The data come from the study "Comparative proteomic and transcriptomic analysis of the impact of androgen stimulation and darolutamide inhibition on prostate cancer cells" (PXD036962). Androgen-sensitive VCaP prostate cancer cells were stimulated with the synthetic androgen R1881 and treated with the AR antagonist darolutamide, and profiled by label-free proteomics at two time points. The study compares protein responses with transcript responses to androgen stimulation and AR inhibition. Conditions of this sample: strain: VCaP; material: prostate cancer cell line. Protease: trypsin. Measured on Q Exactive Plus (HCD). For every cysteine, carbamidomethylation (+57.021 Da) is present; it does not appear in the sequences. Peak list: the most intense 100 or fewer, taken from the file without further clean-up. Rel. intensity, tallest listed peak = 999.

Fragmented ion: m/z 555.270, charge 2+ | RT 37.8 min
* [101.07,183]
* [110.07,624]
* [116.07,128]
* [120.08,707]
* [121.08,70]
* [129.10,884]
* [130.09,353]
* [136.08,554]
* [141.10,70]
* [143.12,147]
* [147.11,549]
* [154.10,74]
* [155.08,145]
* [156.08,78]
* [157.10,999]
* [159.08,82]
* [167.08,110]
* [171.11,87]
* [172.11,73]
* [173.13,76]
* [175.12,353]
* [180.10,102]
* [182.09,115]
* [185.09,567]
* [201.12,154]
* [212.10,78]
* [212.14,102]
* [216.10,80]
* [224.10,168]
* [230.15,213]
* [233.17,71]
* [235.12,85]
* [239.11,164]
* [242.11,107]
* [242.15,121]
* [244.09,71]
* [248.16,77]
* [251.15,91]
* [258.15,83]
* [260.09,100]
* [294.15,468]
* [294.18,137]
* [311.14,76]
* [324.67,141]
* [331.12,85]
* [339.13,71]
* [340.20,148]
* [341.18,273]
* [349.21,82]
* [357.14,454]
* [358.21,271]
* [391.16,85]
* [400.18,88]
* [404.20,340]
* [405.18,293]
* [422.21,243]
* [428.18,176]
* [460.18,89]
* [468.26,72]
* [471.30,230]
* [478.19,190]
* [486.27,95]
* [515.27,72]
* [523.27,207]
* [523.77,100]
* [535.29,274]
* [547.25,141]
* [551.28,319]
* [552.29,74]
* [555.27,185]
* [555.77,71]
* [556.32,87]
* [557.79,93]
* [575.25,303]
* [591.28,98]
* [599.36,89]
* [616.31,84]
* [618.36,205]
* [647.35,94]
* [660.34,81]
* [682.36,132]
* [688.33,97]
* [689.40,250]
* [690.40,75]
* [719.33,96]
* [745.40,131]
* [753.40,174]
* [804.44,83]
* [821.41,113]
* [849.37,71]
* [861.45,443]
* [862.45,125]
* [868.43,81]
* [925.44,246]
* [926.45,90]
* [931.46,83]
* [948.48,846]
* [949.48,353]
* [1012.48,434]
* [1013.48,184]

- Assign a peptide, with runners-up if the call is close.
  PSGDAFIQM(+15.99)K - firm, 99%

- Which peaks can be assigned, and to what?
  101.07 is immonium Q; 120.08 is immonium F; 121.08 is immonium F isotope; 129.10 is y1-H2O; 130.09 is y1-NH3; 147.11 is y1; 157.10 is a2; 167.08 is b2-H2O; 185.09 is b2; 224.10 is b3-H2O; 230.15 is y2-CH4SO; 242.11 is b3; 244.09 is internal GDA; 260.09 is internal SGD; 294.15 is y2; 331.12 is internal SGDA; 339.13 is b4-H2O; 357.14 is b4; 358.21 is y3-CH4SO; 391.16 is internal GDAF; 404.20 is y3-H2O; 405.18 is y3-NH3; 422.21 is y3; 428.18 is b5; 471.30 is y4-CH4SO; 535.29 is y4; 547.25 is a6; 555.27 is parent++; 555.77 is parent++ isotope; 575.25 is b6; 618.36 is y5-CH4SO; 660.34 is a7; 682.36 is y5; 688.33 is b7; 689.40 is y6-CH4SO; 690.40 is y6-CH4SO isotope; 753.40 is y6; 861.45 is y8-CH4SO; 862.45 is y8-CH4SO isotope; 868.43 is y7; 925.44 is y8; 926.45 is y8 isotope; 948.48 is y9-CH4SO; 949.48 is y9-CH4SO isotope; 1012.48 is y9; 1013.48 is y9 isotope

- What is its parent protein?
  Epithelial splicing regulatory protein 1 (ESRP1, Q6NXG1), residues 487 to 496.

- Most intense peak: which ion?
  m/z 157.10 is due to a2, that is, the first 2 residues (PS), charge 1+, minus CO.

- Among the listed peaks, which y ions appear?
  y1, y2, y3, y4, y5, y6, y7, y8 and y9.